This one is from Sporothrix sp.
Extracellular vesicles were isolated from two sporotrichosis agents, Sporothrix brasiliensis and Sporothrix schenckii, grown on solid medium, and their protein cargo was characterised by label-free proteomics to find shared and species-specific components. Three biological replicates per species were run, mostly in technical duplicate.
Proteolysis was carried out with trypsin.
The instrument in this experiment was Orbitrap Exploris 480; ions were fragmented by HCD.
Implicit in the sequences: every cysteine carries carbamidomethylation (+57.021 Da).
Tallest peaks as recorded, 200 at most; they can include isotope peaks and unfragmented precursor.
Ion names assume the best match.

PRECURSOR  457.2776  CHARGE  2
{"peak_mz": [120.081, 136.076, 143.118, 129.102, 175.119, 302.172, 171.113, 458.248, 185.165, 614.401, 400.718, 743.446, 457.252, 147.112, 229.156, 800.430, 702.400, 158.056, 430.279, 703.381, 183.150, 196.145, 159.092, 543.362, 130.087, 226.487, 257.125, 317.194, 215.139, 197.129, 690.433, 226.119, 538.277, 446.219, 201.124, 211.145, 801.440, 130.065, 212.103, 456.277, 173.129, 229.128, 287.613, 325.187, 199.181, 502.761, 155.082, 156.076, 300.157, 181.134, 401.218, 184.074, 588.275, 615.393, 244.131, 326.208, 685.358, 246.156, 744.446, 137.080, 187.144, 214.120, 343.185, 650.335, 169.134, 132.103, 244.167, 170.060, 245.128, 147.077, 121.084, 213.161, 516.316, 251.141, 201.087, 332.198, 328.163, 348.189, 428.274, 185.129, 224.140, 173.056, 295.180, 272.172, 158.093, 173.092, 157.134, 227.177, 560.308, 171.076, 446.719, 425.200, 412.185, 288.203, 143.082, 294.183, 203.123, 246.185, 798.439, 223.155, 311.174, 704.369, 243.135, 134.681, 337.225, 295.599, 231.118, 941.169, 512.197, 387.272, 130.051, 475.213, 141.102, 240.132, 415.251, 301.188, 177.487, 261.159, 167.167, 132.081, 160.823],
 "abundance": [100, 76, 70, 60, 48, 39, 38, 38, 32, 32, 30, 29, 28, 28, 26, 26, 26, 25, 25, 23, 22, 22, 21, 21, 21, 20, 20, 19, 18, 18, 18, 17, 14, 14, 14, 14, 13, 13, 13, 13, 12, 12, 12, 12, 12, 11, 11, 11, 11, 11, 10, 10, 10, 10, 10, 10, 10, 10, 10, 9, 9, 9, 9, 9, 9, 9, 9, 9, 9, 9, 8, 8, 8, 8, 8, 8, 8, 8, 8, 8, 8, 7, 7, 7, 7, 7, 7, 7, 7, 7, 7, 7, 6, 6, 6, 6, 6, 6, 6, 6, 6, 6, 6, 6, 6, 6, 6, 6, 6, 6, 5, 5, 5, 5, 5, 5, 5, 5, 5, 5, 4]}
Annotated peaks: 143.118 = a2+ | 158.093 = y1-NH3+ | 171.113 = b2+ | 175.119 = y1+ | 229.128 = y2-NH3+ | 246.156 = y2+ | 300.157 = b3+ | 317.194 = y3+ | 430.279 = y4+ | 543.362 = y5+ | 614.401 = y6+ | 743.446 = y7+ | 744.446 = y7+ M+1
Candidate sequences:
- GLEALLAAR (99%)
PTMs: none | Elemental formula: C40H72N12O12 | Precursor error: +1.5 ppm | Intensity explained: 19% | Bond coverage: 7 of 8 | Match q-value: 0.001 | Observed mass: 912.541 Da